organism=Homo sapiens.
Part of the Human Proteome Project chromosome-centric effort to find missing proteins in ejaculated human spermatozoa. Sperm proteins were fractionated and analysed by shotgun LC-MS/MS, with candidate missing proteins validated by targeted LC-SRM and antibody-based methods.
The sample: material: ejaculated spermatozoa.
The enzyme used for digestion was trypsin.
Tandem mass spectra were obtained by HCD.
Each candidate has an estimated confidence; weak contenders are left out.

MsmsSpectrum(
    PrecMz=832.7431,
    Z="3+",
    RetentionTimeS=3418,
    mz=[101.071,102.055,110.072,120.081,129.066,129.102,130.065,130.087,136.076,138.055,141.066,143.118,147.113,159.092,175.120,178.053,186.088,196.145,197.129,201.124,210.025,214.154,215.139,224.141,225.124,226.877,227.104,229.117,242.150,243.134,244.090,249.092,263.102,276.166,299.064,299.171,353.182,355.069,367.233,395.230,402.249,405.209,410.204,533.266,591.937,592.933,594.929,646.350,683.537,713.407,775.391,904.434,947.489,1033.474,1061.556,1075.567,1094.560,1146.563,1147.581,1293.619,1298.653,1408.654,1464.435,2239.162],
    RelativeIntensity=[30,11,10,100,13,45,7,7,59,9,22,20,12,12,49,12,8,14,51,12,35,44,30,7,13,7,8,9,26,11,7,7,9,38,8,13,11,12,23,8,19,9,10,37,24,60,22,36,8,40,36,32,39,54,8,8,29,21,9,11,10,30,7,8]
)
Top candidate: QLGIM[Oxidation]TNWKDFLEEELQETR
Confidence: firm, 99%
Molecular formula: C109H170N28O37S
Calculated mass: 2495.2002 Da
Precursor mass error: +2.9 ppm
Intensity explained: 48%
Cleavages seen: 13 of 19
From protein: Uncharacterized protein C6orf163 (C6orf163, Q5TEZ5)
Residues: 267-286
Taxon: Homo sapiens
Observed mass: 2495.207 Da
Order not shown by the fragments: Q1-L2, I4-K9
Ions assigned: 175.120 (y1); 276.166 (y2); 405.209 (y3); 533.266 (y4); 646.350 (y5); 775.391 (y6); 904.434 (y7); 1033.474 (y8); 1146.563 (y9); 1293.619 (y10); 1408.654 (y11); 242.150 (b2); 299.171 (b3); 224.141 (b2-H2O); 225.124 (b2-NH3); 395.230 (b4-NH3); 101.071 (a1); 214.154 (a2); 215.139 (internal-LE-CO); 243.134 (internal-LE); 263.102 (internal-DF); 102.055 (imm(E)); 120.081 (imm(F)); 159.092 (imm(W))